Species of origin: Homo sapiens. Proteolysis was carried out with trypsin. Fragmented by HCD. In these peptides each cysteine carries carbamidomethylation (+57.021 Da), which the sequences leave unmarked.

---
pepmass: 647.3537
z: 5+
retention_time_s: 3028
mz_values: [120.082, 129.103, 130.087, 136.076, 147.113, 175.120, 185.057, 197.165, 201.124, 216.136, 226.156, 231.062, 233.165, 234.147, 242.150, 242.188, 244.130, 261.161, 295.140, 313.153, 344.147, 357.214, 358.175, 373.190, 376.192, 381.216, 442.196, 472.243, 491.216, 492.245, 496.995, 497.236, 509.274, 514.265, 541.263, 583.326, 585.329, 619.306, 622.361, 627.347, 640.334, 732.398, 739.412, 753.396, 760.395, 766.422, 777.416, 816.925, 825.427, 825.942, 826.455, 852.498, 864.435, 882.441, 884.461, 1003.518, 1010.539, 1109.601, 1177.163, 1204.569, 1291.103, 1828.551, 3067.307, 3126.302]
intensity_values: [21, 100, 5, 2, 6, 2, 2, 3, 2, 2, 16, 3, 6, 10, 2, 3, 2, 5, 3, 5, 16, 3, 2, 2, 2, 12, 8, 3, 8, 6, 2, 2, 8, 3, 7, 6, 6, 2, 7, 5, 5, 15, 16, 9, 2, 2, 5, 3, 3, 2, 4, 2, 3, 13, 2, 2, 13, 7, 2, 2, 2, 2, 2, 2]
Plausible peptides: {"LKDDLFLGVKDNPKPSQEVVKEMIQFSK": 0.99}
Mods: none; Elemental formula: C146H238N36O44S; Theoretical neutral mass: 3231.7213 Da; Precursor mass error: +3.3 ppm; From protein: Histone-lysine N-methyltransferase SMYD1 (SMYD1, Q8NB12); Location: 283-310; Neutral mass: 3231.732 Da; Order not fixed by the main ion series: L1-K2, L7-K14, P15-V19
Explained peaks:
| m/z | ion |
|---|---|
| 129.103 | y1-H2O |
| 120.082 | imm F |
| 344.147 | int(DDL) |
| 732.398 | b6 |
| 1010.539 | y8 |
| 882.441 | y7 |
| 381.216 | y3 |
| 234.147 | y2 |
| 753.396 | y6 |
| 509.274 | y4 |
| 491.216 | int(DDLF) |
| 442.196 | int(PSQE) |
| 1109.601 | y9 |
| 622.361 | y5 |
| 541.263 | int(PSQEV) |
| 147.113 | y1 |
| 492.245 | y4-NH3 |
| 585.329 | b5 |
| 640.334 | int(PSQEVV) |
| 130.087 | y1-NH3 |
| 313.153 | int(PSQ) |
| 864.435 | y7-H2O |
| 242.188 | b2 |
| 295.140 | int(PSQ-H2O) |
| 472.243 | b4 |
| 357.214 | b3 |
| 825.427 | y14 2+ |
| 816.925 | y14-NH3 2+ |
| 373.190 | int(MIQ) |
| 358.175 | int(KDN) |
| 216.136 | y2-H2O |